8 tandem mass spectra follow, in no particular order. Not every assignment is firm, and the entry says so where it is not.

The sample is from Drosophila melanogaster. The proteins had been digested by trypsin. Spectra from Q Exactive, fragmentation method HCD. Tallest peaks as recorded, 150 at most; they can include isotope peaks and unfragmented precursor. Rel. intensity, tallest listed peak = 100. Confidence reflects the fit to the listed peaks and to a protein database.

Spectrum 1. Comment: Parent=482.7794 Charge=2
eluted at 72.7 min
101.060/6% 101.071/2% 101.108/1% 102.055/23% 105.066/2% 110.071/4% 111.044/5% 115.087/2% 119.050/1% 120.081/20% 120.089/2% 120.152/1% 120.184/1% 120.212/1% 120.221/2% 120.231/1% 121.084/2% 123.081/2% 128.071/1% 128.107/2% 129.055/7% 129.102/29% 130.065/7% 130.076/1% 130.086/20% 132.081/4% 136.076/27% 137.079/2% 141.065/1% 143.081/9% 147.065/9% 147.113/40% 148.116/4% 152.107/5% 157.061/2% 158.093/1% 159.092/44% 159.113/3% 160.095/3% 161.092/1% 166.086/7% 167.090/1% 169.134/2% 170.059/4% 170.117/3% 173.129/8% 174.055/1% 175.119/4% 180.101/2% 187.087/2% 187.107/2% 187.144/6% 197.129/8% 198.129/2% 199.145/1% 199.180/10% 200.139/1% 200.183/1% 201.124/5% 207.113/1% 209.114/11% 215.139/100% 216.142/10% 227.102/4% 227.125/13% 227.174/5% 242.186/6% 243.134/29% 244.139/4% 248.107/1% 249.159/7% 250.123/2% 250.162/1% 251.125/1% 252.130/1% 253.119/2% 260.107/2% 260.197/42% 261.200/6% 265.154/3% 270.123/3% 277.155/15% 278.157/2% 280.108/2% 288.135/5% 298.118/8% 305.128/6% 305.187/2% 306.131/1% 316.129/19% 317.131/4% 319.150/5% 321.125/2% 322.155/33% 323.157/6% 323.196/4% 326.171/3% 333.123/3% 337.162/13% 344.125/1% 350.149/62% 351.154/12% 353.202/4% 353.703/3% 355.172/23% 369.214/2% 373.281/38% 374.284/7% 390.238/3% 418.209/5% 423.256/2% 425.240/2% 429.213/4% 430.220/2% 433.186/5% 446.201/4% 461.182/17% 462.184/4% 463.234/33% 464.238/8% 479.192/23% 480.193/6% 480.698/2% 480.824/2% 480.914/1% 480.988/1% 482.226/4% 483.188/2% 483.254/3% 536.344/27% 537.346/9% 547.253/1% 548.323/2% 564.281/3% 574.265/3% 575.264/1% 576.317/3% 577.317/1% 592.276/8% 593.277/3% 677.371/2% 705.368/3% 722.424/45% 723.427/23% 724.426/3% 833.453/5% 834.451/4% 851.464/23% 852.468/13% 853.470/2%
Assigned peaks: 159.092 W immonium, 260.197 y2, 147.113 y1, 373.281 y3, 463.234 WYI internal, 129.102 y1-H2O, 136.076 Y immonium, 102.055 a1, 479.192 b3, 130.086 y1-NH3, 316.129 b2, 461.182 b3-H2O, 298.118 b2-H2O, 464.238 WYI internal isotope, 592.276 b4, 374.284 y3 isotope, 242.186 y2-H2O, 480.193 b3 isotope, 261.200 y2 isotope, 288.135 a2, 148.116 y1 isotope, 462.184 b3-H2O isotope, 317.131 b2 isotope, 564.281 a4, 576.317 WYIL internal, 160.095 W immonium isotope, 593.277 b4 isotope, 390.238 YIL internal, 574.265 b4-H2O, 137.079 Y immonium isotope, 575.264 b4-H2O isotope, 577.317 WYIL internal isotope, 101.108 K immonium
Ranked matches:
1. [Acetyl]-SWYILLK | 85%
Elemental formula: C49H73N9O11
Mass error: +1.3 ppm
Bond coverage: 5 of 6
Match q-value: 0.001

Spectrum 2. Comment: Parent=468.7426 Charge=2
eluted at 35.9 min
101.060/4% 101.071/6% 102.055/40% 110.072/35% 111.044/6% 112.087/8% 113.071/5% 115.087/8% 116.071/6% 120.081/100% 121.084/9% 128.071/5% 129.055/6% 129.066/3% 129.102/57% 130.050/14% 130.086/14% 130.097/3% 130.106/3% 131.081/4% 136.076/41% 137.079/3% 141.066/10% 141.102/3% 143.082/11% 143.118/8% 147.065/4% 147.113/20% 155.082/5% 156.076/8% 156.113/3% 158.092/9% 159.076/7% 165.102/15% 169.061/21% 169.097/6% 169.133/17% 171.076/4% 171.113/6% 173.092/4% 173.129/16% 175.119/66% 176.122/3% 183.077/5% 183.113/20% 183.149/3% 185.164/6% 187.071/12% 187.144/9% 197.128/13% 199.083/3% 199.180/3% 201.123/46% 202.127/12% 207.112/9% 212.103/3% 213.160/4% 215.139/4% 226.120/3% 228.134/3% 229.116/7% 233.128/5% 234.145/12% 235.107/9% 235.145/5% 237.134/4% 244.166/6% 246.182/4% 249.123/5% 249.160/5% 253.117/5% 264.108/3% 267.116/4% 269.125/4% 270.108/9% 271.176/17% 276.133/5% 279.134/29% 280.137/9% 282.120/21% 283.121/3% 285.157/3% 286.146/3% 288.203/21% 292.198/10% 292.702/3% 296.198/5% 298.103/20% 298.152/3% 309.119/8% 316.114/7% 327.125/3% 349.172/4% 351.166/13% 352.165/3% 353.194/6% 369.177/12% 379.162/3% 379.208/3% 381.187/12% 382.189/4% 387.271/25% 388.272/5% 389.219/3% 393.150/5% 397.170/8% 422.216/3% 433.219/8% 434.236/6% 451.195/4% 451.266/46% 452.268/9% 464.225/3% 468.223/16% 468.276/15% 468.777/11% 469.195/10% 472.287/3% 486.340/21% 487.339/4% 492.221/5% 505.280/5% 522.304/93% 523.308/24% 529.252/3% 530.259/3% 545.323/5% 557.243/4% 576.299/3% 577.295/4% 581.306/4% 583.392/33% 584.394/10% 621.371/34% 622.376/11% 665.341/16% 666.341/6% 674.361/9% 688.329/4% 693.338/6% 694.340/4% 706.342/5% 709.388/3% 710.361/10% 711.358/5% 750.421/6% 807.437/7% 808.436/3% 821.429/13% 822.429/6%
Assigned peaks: 522.304 y4, 175.119 y1, 451.266 y3, 136.076 Y immonium, 102.055 a1, 621.371 y5, 523.308 y4 isotope, 169.061 b2-H2O, 288.203 y2, 298.103 b3-H2O, 271.176 y2-NH3, 187.071 b2, 622.376 y5 isotope, 452.268 y3 isotope, 158.092 y1-NH3, 397.170 b4-H2O, 112.087 R-NH3 immonium, 807.437 y7, 316.114 b3, 159.076 a2, 434.236 y3-NH3, 750.421 y6, 505.280 y4-NH3, 176.122 y1 isotope, 808.436 y7 isotope, 137.079 Y immonium isotope
Ranked matches:
1. EGEVAYIR | 99%
Elemental formula: C41H65N11O14
Mass error: -0.6 ppm
Bond coverage: 7 of 7
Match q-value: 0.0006

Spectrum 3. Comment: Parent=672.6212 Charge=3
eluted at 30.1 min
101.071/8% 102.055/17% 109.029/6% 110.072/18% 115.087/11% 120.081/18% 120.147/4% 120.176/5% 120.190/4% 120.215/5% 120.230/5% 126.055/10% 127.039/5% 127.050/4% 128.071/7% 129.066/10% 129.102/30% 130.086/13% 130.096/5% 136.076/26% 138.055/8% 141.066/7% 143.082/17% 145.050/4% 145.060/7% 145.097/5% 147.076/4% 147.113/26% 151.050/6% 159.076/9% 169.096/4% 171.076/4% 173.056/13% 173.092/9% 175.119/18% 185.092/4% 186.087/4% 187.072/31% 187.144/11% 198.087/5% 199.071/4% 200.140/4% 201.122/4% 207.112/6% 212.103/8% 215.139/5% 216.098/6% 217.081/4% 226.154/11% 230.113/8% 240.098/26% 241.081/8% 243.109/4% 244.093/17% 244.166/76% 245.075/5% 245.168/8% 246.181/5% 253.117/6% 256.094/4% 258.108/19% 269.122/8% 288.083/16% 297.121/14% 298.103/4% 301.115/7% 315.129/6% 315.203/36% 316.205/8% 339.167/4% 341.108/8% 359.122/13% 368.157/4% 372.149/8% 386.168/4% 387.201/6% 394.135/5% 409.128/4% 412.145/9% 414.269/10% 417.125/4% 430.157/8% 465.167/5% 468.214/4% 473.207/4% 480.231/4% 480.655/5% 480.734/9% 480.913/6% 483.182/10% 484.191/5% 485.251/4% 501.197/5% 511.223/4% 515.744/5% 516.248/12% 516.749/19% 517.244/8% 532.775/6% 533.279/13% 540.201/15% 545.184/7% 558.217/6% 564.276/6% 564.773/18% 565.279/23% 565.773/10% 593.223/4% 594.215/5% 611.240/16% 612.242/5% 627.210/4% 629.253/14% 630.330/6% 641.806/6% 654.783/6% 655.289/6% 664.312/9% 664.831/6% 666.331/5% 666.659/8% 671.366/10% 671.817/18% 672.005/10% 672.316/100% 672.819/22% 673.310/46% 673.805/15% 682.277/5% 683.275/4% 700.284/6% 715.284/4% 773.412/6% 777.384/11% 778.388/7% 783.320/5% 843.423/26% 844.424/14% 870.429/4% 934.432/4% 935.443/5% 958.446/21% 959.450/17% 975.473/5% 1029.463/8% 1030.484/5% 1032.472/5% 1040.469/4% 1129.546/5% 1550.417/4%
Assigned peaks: 244.166 y2, 315.203 y3, 129.102 y1-H2O, 843.423 y8, 240.098 b2-H2O, 147.113 y1, 958.446 y9, 258.108 b2, 102.055 a1, 959.450 y9 isotope, 244.093 GEG internal, 288.083 N[Deamidated]GD internal, 611.240 b7-H2O, 540.201 b6-H2O, 297.121 b3-H2O, 844.424 y8 isotope, 629.253 b7, 130.086 y1-NH3, 359.122 AN[Deamidated]GD internal, 226.154 y2-H2O, 414.269 y4, 483.182 b5-H2O, 372.149 QGEG internal, 101.071 Q immonium, 230.113 a2, 241.081 b2-NH3, 245.168 y2 isotope, 430.157 GDEQ internal, 316.205 y3 isotope, 301.115 GEGG internal, 315.129 b3, 558.217 b6, 700.284 b8, 682.277 b8-H2O, 612.242 b7-H2O isotope, 501.197 b5, 683.275 b8-H2O isotope, 417.125 DGDE internal, 186.087 GGA internal, 298.103 b3-NH3
Ranked matches:
1. EQGEGGAAN[Deamidated]GDADGDEQVAPK | 85%
Elemental formula: C79H122N24O38
Mass error: +3.3 ppm
Bond coverage: 12 of 20

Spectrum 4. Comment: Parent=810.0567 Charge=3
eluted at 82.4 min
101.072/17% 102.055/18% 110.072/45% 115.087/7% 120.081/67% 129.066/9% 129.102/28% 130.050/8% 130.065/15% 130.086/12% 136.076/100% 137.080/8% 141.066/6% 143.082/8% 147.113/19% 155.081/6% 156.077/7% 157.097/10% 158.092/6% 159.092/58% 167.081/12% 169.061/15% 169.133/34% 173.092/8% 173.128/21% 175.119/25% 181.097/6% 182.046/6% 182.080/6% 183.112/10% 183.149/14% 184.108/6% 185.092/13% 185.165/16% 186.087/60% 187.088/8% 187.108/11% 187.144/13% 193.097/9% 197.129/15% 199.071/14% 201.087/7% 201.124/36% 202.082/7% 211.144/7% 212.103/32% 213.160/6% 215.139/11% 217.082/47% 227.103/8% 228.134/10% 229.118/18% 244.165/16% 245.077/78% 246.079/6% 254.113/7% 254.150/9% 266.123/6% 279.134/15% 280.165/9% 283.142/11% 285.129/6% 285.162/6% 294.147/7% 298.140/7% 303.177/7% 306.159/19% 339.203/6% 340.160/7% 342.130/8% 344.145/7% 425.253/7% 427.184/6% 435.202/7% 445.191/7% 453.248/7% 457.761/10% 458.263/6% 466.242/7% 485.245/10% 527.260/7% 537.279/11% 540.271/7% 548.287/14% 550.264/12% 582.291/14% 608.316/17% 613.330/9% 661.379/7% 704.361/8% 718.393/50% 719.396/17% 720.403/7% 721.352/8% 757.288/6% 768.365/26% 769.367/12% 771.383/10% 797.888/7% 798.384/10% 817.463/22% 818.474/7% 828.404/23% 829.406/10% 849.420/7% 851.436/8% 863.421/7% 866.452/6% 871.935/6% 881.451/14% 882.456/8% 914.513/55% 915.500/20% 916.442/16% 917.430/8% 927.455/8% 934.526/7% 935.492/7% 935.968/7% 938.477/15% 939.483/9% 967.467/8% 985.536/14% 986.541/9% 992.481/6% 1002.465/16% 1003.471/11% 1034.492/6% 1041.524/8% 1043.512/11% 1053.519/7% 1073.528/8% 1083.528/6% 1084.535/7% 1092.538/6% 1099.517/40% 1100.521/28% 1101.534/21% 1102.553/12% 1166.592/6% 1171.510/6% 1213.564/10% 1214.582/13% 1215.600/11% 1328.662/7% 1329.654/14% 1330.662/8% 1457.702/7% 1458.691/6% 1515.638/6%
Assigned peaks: 245.077 b2, 120.081 F immonium, 914.513 y8, 718.393 y6, 217.082 a2, 110.072 H immonium, 1099.517 b9, 1100.521 b9 isotope, 175.119 y1, 817.463 y7, 306.159 y2, 102.055 E immonium, 719.396 y6 isotope, 101.072 Q immonium, 608.316 y11(2+), 548.287 y4, 1329.654 y12, 985.536 y9, 1214.582 prec(2+), 550.264 b9(2+), 1215.600 y11, 1213.564 b10, 457.761 y8(2+), 798.384 y14(2+) isotope, 254.150 PVG internal, 986.541 y9 isotope, 1330.662 y12 isotope, 435.202 y3, 344.145 b3, 445.191 b4, 797.888 y14(2+), 661.379 y5, 1457.702 y13, 540.271 b5-H2O, 527.260 LEFH internal, 720.403 y6 2nd isotope, 1083.528 y19-H2O(2+), 1092.538 y19(2+), 458.263 y8(2+) isotope, 246.079 b2 isotope, 1034.492 y18-NH3(2+), 427.184 b4-H2O, 158.092 y1-NH3, 992.481 y17(2+)
Ranked matches:
1. N[Deamidated]EVTLEFHQNDDAPVGLLEMR | 98%
Elemental formula: C104H162N28O37S
Mass error: +4.4 ppm
Bond coverage: 16 of 20
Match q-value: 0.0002

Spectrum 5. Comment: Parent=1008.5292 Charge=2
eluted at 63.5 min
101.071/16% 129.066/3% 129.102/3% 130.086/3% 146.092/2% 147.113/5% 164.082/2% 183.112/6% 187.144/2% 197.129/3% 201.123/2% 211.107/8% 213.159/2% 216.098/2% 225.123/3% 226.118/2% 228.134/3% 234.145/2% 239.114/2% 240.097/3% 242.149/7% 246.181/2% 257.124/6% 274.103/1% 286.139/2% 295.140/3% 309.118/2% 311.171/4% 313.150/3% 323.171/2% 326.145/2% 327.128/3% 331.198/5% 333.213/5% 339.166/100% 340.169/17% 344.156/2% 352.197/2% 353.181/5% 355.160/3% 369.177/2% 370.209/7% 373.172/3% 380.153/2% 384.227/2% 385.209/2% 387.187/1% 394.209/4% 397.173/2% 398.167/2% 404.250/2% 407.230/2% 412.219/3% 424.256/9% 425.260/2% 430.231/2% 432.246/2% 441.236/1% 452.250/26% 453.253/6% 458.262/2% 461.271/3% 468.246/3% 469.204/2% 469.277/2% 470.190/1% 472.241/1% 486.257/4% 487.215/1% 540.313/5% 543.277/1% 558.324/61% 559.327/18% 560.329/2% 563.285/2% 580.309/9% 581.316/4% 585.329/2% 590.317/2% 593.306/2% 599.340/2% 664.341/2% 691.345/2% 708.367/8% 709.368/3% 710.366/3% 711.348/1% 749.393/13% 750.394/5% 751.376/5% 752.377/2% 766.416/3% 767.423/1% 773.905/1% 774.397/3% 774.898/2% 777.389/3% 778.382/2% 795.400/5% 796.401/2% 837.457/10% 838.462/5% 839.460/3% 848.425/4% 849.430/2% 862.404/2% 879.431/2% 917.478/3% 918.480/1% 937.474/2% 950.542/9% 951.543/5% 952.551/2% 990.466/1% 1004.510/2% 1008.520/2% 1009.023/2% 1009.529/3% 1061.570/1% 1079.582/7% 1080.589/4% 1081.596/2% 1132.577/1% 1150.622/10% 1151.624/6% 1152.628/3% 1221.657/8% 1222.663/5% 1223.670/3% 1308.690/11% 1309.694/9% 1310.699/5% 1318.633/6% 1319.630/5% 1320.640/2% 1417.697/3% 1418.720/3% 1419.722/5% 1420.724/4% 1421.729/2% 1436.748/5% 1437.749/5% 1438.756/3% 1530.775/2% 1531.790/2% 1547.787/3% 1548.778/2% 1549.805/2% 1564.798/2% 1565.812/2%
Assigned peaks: 101.071 Q immonium, 749.393 y7, 1318.633 y13, 147.113 y1, 750.394 y7 isotope, 1319.630 y13 isotope, 331.198 y3, 486.257 b5, 130.086 y1-NH3, 468.246 b5-H2O, 129.102 y1-H2O, 917.478 y9, 1417.697 y14, 1009.529 prec(2+) 2nd isotope, 563.285 y5, 286.139 b3, 1530.775 y15, 1004.510 y10, 1008.520 prec(2+), 1009.023 prec(2+) isotope, 432.246 y4, 369.177 b4-H2O, 1320.640 y13 2nd isotope, 599.340 b6, 234.145 y2, 458.262 a5, 1531.790 y15 isotope, 1132.577 y11, 918.480 y9 isotope, 387.187 b4
Ranked matches:
1. IGDTVLVGEQSPASVMTPSK | 90%
Elemental formula: C86H146N22O31S
Mass error: +9.6 ppm
Bond coverage: 14 of 19
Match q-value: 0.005

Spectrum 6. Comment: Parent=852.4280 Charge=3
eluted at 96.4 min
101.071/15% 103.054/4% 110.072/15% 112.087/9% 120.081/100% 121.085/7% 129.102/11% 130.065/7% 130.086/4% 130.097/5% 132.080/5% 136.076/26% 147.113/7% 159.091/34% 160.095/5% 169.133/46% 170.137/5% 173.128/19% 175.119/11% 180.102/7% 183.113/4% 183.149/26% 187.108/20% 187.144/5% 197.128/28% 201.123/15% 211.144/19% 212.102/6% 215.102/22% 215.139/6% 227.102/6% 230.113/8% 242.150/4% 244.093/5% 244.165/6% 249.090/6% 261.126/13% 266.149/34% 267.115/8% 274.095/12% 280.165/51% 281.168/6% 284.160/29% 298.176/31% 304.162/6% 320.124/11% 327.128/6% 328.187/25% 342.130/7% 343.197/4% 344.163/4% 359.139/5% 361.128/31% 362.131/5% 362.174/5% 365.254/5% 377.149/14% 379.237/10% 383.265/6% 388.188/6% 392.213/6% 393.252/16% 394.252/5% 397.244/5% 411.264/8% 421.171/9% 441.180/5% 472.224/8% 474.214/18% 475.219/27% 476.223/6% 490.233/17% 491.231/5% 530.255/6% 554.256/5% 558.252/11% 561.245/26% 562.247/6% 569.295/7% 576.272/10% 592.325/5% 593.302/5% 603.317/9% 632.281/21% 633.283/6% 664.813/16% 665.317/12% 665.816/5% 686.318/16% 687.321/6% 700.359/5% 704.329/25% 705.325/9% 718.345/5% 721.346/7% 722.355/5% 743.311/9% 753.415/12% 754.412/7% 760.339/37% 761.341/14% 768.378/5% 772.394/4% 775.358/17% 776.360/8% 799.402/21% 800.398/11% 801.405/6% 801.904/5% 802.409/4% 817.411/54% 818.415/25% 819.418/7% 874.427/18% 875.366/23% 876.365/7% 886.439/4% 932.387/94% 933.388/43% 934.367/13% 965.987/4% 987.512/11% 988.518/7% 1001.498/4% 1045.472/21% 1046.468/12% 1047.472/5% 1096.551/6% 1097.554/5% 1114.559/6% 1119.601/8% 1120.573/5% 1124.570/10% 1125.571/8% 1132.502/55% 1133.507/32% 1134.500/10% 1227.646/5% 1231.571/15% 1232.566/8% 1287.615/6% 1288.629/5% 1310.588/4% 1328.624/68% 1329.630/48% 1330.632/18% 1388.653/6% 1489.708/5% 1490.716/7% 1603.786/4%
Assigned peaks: 120.081 F immonium, 136.076 Y immonium, 874.427 y8, 775.358 y7, 110.072 H immonium, 987.512 y9, 320.124 b3, 175.119 y1, 1124.570 y10, 112.087 R-NH3 immonium, 421.171 b4, 1125.571 y10 isotope, 776.360 y7 isotope, 121.085 F immonium isotope, 988.518 y9 isotope, 304.162 y2, 388.188 y7(2+), 530.255 y4, 718.345 y6
Ranked matches:
1. DGFTGFDVLLTTYHIVGSTPEER selected as M+1 | 90%
Elemental formula: C115H172N28O38
Bond coverage: 10 of 22
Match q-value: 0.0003

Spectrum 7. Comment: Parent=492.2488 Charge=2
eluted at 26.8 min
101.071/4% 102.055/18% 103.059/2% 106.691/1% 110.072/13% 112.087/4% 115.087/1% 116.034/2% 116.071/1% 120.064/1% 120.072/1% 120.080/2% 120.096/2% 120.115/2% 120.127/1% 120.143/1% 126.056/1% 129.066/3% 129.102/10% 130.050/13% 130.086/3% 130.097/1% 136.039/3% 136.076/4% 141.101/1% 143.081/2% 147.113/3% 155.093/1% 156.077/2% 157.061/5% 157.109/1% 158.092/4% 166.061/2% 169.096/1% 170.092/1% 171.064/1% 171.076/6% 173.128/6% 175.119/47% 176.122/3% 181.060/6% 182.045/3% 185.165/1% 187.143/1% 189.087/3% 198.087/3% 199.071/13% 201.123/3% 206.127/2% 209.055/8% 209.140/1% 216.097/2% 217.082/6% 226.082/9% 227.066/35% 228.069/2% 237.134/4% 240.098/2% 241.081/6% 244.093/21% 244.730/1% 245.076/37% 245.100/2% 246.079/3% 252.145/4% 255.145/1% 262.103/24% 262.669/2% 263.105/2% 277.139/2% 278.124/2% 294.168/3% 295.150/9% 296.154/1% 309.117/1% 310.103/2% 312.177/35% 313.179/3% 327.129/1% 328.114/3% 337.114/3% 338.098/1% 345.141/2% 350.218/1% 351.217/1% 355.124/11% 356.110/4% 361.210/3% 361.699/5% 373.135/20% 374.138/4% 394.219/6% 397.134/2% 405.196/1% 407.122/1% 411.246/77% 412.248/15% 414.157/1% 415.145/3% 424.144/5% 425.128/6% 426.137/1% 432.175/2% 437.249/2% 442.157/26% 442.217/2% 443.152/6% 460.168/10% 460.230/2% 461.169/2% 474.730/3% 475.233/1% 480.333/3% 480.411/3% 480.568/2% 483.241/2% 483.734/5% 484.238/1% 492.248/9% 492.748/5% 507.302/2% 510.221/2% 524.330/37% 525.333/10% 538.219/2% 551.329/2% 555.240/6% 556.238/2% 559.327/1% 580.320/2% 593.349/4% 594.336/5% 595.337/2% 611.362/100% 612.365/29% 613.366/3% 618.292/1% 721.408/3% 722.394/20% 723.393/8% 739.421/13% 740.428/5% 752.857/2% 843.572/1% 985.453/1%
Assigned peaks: 611.362 y5, 411.246 y3, 175.119 y1, 245.076 b2, 524.330 y4, 227.066 b2-H2O, 312.177 y2, 612.365 y5 isotope, 442.157 b4-H2O, 244.093 DQ internal, 373.135 b3, 722.394 y6-NH3, 102.055 a1, 412.248 y3 isotope, 739.421 y6, 110.072 H immonium, 355.124 b3-H2O, 525.333 y4 isotope, 460.168 b4, 295.150 y2-NH3, 492.248 prec(2+), 723.393 y6-NH3 isotope, 555.240 b5-H2O, 173.128 SL-CO internal, 217.082 a2, 394.219 y3-NH3, 492.748 prec(2+) isotope, 483.734 prec-NH3(2+), 740.428 y6 isotope, 361.699 y6-NH3(2+), 594.336 y5-NH3, 356.110 b3-NH3, 374.138 b3 isotope, 112.087 R-NH3 immonium, 101.071 Q immonium, 593.349 y5-H2O, 158.092 y1-NH3, 237.134 VH internal, 613.366 y5 2nd isotope, 313.179 y2 isotope, 246.079 b2 isotope, 198.087 QS-H2O internal, 721.408 y6-H2O, 361.210 y6-H2O(2+), 201.123 SL internal, 176.122 y1 isotope, 294.168 y2-H2O, 483.241 prec-H2O(2+), 437.249 SLVH internal, 432.175 a4, 461.169 b4 isotope, 228.069 b2-H2O isotope, 216.097 QS internal, 345.141 a3, 507.302 y4-NH3, 262.669 y4(2+), 595.337 y5-NH3 isotope, 103.059 a1 isotope, 296.154 y2-NH3 isotope, 484.238 prec-NH3(2+) isotope, 209.140 VH-CO internal, 157.109 y1-H2O, 405.196 b7(2+), 350.218 LVH internal
Ranked matches:
1. Q[Deamidated]DQSLVHR | 99%
Elemental formula: C40H66N14O15
Mass error: -0.2 ppm
Bond coverage: 6 of 7
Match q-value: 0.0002

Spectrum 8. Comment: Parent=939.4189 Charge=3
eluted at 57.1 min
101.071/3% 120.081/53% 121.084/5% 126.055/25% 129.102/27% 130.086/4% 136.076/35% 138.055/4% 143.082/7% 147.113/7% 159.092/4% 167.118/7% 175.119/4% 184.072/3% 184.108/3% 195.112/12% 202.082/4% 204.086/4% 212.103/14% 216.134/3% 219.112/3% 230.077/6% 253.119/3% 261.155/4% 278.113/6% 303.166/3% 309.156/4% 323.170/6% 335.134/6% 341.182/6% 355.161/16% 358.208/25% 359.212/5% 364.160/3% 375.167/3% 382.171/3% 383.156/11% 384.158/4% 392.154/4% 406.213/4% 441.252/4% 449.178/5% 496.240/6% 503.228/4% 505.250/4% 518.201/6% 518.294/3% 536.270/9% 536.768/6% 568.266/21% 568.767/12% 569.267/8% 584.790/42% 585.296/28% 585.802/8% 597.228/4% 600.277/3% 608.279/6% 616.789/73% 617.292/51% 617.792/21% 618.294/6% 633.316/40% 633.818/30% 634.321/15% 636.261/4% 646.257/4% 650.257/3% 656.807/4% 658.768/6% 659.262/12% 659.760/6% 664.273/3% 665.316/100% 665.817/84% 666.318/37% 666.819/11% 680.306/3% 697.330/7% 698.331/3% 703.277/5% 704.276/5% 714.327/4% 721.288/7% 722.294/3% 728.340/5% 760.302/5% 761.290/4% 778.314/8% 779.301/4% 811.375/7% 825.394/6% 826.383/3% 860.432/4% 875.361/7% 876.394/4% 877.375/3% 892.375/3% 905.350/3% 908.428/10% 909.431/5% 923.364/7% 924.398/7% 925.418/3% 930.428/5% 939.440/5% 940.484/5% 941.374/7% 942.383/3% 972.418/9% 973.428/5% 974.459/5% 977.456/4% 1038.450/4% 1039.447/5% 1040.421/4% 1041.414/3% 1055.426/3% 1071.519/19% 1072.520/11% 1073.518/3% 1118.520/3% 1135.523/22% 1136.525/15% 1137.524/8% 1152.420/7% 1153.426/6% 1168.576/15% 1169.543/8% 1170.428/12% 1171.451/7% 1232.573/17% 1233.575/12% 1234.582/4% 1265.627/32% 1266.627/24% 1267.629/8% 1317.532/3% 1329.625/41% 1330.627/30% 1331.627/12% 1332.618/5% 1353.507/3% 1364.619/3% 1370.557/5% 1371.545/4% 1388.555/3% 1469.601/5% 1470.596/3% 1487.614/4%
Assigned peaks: 665.316 y11(2+), 665.817 y11(2+) isotope, 616.789 y10(2+), 120.081 F immonium, 617.292 y10(2+) isotope, 1329.625 y11, 666.318 y11(2+) 2nd isotope, 136.076 Y immonium, 1330.627 y11 isotope, 129.102 y1-H2O, 358.208 y3, 1135.523 y9, 568.266 y9(2+), 617.792 y10(2+) 2nd isotope, 1232.573 y10, 1136.525 y9 isotope, 212.103 PN internal, 195.112 PP internal, 1331.627 y11 2nd isotope, 1233.575 y10 isotope, 568.767 y9(2+) isotope, 666.819 y11(2+) 3rd isotope, 908.428 y7, 1137.524 y9 2nd isotope, 778.314 b10, 569.267 y9(2+) 2nd isotope, 167.118 PP-CO internal, 147.113 y1, 721.288 b9, 941.374 b11, 923.364 b11-H2O, 230.077 NN[Deamidated] internal, 278.113 b3, 518.201 b7-H2O, 608.279 y10-NH3(2+), 618.294 y10(2+) 3rd isotope, 341.182 y3-NH3, 335.134 b4, 703.277 b9-H2O, 728.340 y6-NH3, 909.431 y7 isotope, 449.178 b6, 704.276 b9-H2O isotope, 121.084 F immonium isotope, 1469.601 b16-H2O, 359.212 y3 isotope, 760.302 b10-H2O, 309.156 y5(2+), 1234.582 y10 2nd isotope, 261.155 y2, 202.082 GGS internal, 503.228 y8-NH3(2+), 1487.614 b16, 130.086 y1-NH3, 392.154 b5, 656.807 y11-NH3(2+), 761.290 b10-NH3, 101.071 Q immonium, 1388.555 b15, 364.160 a5, 219.112 FA internal, 600.277 y5-NH3, 1055.426 b12, 942.383 b11 isotope, 722.294 b9 isotope, 184.108 PN-CO internal, 1470.596 b16-H2O isotope, 184.072 GGS-H2O internal
Ranked matches:
1. GGYGGGSGQGYNN[Deamidated]FAVPPP[Oxidation]NYQQMPNK | 80%
2. GGYGGGSGQGYNN[Deamidated]FAVPPPNYQQM[Oxidation]PNK | 15%
The peaks do not settle the modification site.